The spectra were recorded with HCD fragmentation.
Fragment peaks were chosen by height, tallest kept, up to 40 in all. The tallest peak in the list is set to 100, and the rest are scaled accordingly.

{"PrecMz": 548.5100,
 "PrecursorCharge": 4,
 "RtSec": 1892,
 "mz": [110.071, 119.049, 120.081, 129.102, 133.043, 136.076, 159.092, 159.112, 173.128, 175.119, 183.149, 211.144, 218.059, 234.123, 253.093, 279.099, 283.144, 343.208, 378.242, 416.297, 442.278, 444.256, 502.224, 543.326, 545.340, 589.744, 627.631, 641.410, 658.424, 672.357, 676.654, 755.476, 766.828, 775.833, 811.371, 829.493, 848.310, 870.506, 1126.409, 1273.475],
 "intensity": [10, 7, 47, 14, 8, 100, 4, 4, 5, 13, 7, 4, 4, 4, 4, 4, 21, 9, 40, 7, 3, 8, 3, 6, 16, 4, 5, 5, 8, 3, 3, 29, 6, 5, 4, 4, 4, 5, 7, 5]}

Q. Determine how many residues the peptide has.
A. Length: 17 residues.

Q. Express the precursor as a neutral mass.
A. 2190.011 Da. Working: subtract the proton mass 1.00728 from the m/z, then multiply by 4.

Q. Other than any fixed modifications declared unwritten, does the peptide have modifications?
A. Yes, the peptide carries carbamidomethylation on C9.

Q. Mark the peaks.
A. 120.081 immonium F, 133.043 immonium C(cam), 136.076 immonium Y, 175.119 y1, 183.149 internal PL-CO, 211.144 internal PL, 218.059 internal GC[+57.0215], 279.099 internal YD, 283.144 a2, 378.242 y6^2, 416.297 y3, 502.224 internal TRED, 545.340 y4, 627.631 y15^3, 658.424 y5, 676.654 y16^3, 755.476 y6, 870.506 y7

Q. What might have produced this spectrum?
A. YFTREDEGC[+57.0215]YDPLEKLR
Probability: 99%
Alternatives: none